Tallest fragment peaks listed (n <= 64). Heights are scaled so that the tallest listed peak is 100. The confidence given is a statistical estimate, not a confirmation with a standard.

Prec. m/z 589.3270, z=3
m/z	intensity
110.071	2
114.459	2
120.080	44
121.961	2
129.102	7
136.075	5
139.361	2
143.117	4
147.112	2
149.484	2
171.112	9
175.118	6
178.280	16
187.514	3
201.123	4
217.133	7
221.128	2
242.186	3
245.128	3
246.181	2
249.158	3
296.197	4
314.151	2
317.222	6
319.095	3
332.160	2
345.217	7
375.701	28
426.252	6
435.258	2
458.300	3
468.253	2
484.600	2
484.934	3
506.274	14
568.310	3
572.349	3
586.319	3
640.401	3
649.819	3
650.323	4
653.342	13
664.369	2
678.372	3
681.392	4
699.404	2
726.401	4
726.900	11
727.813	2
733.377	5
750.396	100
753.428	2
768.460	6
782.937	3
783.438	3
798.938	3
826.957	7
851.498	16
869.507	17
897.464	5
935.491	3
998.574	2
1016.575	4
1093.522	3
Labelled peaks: 120.080 is immonium F, 143.117 is a2, 171.112 is b2, 175.118 is y1, 201.123 is SL internal, 242.186 is LK internal, 245.128 is y4-17^2, 314.151 is PFS-18 internal, 332.160 is PFS internal, 375.701 is y6^2, 426.252 is b8-18^2, 435.258 is b8^2, 506.274 is y4, 640.401 is b6, 653.342 is y5, 750.396 is y6, 768.460 is b7, 851.498 is b8-18, 869.507 is b8, 897.464 is y7, 1016.575 is b9
Best candidate: VALKLDQTFPFSLMR (secure)
Mods: none
Calculated monoisotopic mass: 1764.9597 Da
Precursor error: -0.3 ppm
Cleavages seen: 8 of 14
Taxon: Homo sapiens

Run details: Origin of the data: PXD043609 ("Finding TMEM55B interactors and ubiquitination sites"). The sample was sourced from Homo sapiens. The sample: strain: U2OS; material: cells; genotype: overexpression of TMEM55B-GFP; extract: GFP immunoprecipitation, gel bands. Digest: trypsin. Data were collected with HCD fragmentation on Orbitrap Fusion Lumos.